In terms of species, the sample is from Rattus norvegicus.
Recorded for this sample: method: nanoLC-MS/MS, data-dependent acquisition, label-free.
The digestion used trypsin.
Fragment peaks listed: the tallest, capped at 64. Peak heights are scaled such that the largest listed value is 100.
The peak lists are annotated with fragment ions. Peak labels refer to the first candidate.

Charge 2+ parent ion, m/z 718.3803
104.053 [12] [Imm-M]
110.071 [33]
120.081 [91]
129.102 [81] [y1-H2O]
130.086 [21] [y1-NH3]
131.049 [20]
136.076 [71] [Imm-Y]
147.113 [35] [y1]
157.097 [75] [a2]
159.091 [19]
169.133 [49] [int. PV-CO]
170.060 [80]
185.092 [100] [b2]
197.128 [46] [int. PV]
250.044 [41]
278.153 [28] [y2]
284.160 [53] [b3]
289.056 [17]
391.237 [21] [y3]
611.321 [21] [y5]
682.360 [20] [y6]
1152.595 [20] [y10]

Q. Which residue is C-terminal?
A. K, that is, lysine.

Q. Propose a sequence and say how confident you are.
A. SPVLEDIAGYLMK
Certainty: near certain
Other candidates: none close